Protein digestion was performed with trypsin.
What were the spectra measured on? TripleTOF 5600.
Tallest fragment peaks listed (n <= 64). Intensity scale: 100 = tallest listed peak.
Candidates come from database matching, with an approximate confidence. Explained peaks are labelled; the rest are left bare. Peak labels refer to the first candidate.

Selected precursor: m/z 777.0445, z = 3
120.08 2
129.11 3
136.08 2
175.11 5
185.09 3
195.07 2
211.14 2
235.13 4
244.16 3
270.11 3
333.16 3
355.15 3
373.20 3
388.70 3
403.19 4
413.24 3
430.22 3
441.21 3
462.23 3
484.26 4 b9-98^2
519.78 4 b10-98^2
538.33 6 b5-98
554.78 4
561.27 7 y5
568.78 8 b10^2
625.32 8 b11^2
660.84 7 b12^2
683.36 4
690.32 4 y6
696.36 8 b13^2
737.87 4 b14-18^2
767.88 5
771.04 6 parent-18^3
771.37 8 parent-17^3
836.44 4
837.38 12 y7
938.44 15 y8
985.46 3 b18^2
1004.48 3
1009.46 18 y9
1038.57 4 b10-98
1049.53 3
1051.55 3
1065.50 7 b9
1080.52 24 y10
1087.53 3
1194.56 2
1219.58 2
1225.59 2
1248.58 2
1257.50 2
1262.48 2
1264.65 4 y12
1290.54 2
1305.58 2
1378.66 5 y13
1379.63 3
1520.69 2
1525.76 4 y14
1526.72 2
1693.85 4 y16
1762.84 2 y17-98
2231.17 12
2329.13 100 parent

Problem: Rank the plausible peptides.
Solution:
1) VRGRS[Phospho]PAFNALAATFENSNAR [very strong, 99%]

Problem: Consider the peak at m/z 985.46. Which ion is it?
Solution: m/z 985.46: b18^2, the first 18 residues (VRGRSPAFNALAATFENS), charge 2+.

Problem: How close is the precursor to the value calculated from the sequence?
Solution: Theoretical m/z = 777.0448, thus error = -0.3 ppm.